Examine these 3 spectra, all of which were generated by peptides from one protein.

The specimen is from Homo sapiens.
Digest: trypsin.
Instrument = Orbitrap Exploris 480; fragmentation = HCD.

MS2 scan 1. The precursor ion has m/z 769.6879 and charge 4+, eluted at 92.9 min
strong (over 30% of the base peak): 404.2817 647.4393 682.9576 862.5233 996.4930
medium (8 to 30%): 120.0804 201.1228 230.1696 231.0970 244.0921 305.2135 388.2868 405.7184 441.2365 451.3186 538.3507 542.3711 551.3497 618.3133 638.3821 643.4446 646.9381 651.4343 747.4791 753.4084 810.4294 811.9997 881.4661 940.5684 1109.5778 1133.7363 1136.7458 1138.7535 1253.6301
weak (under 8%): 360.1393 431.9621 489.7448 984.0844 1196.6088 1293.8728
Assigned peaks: 451.32 y1; 538.35 y2; 651.43 y3; 542.37 y4^2+; 1293.87 y6; 647.44 y6^2+; 431.96 y6^3+; 682.96 y7^2+; 747.48 y8^2+; 812.00 y9^2+; 862.52 y10^2+; 940.57 y12^2+; 984.08 y13^2+; 404.28 b1; 551.35 b2; 638.38 b3; 753.41 b4; 810.43 b5; 881.47 b6; 996.49 b7; 1109.58 b8; 1196.61 b9; 1253.63 b10; 201.12 internal LS; 231.10 internal TE; 244.09 internal N[+0.9840]GA; 360.14 internal TEE; 643.44 internal PLK[+304.2071]; 120.08 immonium F; 305.21 whole tag
Possible peptides:
1. [+304.2071]-VFSN[+0.9840]GADLSGVTEEAPLK[+304.2071]LSK[+304.2071], near certain

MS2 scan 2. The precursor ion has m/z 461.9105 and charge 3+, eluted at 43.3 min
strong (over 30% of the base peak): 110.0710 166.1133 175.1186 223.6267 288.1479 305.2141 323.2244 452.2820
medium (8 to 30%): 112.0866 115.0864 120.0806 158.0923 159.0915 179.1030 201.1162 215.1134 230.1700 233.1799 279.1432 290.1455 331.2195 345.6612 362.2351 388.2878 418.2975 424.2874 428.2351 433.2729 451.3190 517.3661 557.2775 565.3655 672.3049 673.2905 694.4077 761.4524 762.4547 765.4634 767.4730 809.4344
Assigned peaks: 175.12 y1; 331.22 y2; 166.11 y2^2+; 223.63 y3^2+; 288.15 y4^2+; 345.66 y5^2+; 452.28 b1; 565.37 b2; 694.41 b3; 809.43 b4; 158.09 y1-NH3; 428.24 y3-H2O; 215.11 y3-NH3^2+; 557.28 y4-H2O; 279.14 y4-H2O^2+; 672.30 y5-H2O; 673.29 y5-NH3; 424.29 a1; 112.09 immonium R-NH3; 120.08 immonium F; 305.21 whole tag
Possible peptides:
1. [+304.2071]-FLEN[+0.9840]EDRR, near certain

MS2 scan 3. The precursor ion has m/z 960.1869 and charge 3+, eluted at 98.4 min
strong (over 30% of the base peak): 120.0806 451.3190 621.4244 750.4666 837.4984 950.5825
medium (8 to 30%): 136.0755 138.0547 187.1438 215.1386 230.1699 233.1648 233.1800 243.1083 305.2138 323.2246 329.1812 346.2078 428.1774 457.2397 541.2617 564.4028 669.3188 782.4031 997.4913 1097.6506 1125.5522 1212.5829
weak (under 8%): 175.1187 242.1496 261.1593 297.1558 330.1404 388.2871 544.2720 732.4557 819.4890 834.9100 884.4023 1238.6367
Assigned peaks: 451.32 y1; 564.40 y2; 621.42 y3; 750.47 y4; 837.50 y5; 950.58 y6; 1097.65 y7; 215.14 b2; 329.18 b3; 457.24 b4; 669.32 b6; 884.40 b8; 997.49 b9; 1125.55 b10; 1238.64 b11; 732.46 y4-H2O; 819.49 y5-H2O; 187.14 a2; 233.16 internal LF-CO; 242.15 internal QL; 243.11 internal NQ; 261.16 internal LF; 330.14 internal TGNG; 428.18 internal QPDS; 541.26 internal PDSQL; 120.08 immonium F; 305.21 whole tag
Possible peptides:
1. TLNQPDSQLQLTTGNGLFLSEGLK[+304.2071], near certain

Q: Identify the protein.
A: Alpha-1-antitrypsin (SERPINA1, P01009).

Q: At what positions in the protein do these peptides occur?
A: TLNQPDSQLQLTTGNGLFLSEGLK (126-149), FLENEDRR (299-306), VFSNGADLSGVTEEAPLKLSK (335-355).

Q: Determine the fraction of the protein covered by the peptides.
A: Of 418 residues, they cover 53 (13%).